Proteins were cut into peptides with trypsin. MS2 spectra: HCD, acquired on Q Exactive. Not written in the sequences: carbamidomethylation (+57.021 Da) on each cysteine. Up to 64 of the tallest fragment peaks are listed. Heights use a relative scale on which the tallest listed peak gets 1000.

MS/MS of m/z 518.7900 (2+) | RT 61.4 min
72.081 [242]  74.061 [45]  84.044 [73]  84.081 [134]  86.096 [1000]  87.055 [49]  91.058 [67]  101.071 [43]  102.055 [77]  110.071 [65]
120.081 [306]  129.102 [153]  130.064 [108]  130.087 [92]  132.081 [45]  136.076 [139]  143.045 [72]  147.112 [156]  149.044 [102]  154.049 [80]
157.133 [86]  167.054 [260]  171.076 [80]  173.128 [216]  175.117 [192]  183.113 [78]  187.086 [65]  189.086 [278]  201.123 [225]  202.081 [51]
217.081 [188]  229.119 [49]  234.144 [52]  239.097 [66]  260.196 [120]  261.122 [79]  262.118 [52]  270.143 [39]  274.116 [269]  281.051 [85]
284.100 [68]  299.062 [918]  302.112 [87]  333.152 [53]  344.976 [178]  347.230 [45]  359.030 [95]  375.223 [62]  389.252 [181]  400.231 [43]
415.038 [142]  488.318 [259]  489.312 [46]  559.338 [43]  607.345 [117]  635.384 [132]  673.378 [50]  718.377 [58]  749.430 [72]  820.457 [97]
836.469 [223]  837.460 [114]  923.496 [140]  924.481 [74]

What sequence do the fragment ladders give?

The 2+ precursor ion, m/z 518.7900, has neutral mass 1035.565 Da.

y series, C-terminal end first, starting from the mass of water plus a proton (19.018):
y1 175.117: +156.099 = R
y3 389.252: +214.135 = a gap (could be L/I + T, in either order)
y4 488.318: +99.066 = V
y5 635.384: +147.066 = F
y6 749.430: +114.046 = N
y7 836.469: +87.039 = S
y8 923.496: +87.027 = S
Beyond the last y ion, up to the whole peptide (MH+): 113.08 = L/I

Result: LSSNFV<214.135>R, incomplete where a mass is shown. I and L are not distinguished.

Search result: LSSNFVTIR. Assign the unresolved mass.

214.135 = TI (calculated 214.132)
The whole peptide comes to 1035.571 Da, against 1035.565 measured.

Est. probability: 0.99
Peak assignments: imm L/I at 86.096; imm F at 120.081; y4 at 488.318; imm V at 72.081; b2 at 201.123; y7 at 836.469; a2 at 173.128; y1 at 175.117; y3 at 389.252; y8 at 923.496; y5 at 635.384; b2-18 at 183.113; y6 at 749.430; y6^2+ at 375.223; imm N at 87.055; imm T at 74.061; b3-18 at 270.143